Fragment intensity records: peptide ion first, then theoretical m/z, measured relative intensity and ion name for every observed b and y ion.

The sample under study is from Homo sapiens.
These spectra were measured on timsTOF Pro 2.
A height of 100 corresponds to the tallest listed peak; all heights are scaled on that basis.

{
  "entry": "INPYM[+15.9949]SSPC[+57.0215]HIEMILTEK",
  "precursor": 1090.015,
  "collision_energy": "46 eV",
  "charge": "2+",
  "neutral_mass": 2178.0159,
  "ms2": [[228.134, 84, "b2"], [377.203, 87, "y3"], [488.250, 87, "b4"], [722.318, 100, "b6"], [863.454, 47, "y7"], [1370.681, 43, "y11"]]
}

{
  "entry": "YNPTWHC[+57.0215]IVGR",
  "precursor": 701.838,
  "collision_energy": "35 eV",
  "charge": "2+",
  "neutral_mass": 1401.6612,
  "ms2": [[278.114, 77, "b2"], [444.293, 48, "y4"], [476.214, 100, "b4"], [604.324, 53, "y5"], [741.382, 94, "y6"], [799.352, 49, "b6"], [927.462, 9, "y7"], [1028.509, 57, "y8"], [1125.562, 82, "y9"]]
}

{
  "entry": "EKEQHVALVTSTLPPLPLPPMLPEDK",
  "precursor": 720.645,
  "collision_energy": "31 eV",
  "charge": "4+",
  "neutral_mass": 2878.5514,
  "ms2": [[262.140, 57, "y2"], [463.736, 100, "y8++"], [488.235, 4, "y4"], [515.246, 54, "b4"], [517.785, 43, "b9++"], [568.805, 39, "y10++"], [662.349, 43, "b12++"], [718.891, 57, "b13++"], [722.399, 48, "y13++"], [829.412, 41, "y7"], [872.486, 74, "b16++"], [872.981, 45, "y16++"], [926.465, 52, "y8"], [935.495, 19, "b8"], [977.554, 44, "b18++"], [1039.549, 18, "y9"], [1114.634, 13, "y21++"], [1136.602, 43, "y10"], [1436.774, 36, "b13"]]
}

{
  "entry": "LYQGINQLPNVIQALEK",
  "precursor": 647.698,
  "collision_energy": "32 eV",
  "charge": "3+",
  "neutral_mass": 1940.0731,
  "ms2": [[276.155, 90, "y2"], [389.239, 62, "y3"], [405.213, 88, "b3"], [462.235, 33, "b4"], [506.295, 100, "y9++"], [575.319, 50, "b5"], [588.335, 65, "y5"], [689.362, 35, "b6"], [701.419, 65, "y6"], [800.488, 29, "y7"], [817.420, 78, "b7"], [914.531, 54, "y8"], [930.504, 35, "b8"], [1011.583, 72, "y9"], [1124.667, 52, "y10"]]
}

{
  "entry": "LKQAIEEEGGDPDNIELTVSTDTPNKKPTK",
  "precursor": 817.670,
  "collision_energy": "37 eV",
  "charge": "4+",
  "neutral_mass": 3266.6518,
  "ms2": [[242.186, 63, "b2"], [345.213, 54, "y3"], [370.245, 72, "b3"], [441.282, 54, "b4"], [471.251, 68, "b8++"], [473.308, 9, "y4"], [528.272, 69, "b10++"], [554.366, 40, "b5"], [585.786, 72, "b11++"], [634.312, 61, "b12++"], [683.409, 65, "b6"], [691.825, 54, "b13++"], [708.888, 36, "y13++"], [748.847, 79, "b14++"], [765.430, 47, "y14++"], [805.389, 39, "b15++"], [812.451, 100, "b7"], [829.952, 63, "y15++"], [869.910, 59, "b16++"], [886.494, 54, "y16++"], [941.494, 37, "b8"], [943.515, 55, "y17++"], [998.515, 73, "b9"], [1028.573, 49, "y9"], [1049.555, 59, "y19++"], [1055.537, 48, "b10"], [1135.579, 37, "y21++"], [1164.090, 39, "y22++"], [1170.564, 39, "b11"], [1216.653, 26, "y11"]]
}

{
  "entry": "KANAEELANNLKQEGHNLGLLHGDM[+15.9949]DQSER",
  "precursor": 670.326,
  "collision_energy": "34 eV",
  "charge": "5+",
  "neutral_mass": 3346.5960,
  "ms2": [[391.194, 33, "y3"], [514.262, 84, "b5"], [519.252, 66, "y4"], [545.715, 28, "y9++"], [634.279, 40, "y5"], [643.305, 31, "b6"], [687.309, 87, "y12++"], [756.389, 51, "b7"], [781.315, 91, "y6"], [800.873, 100, "y14++"], [827.426, 85, "b8"], [896.341, 32, "y7"], [897.913, 57, "y16++"], [941.469, 51, "b9"], [953.363, 27, "y8"], [1026.464, 31, "y18++"], [1090.422, 81, "y9"], [1424.749, 13, "b13"]]
}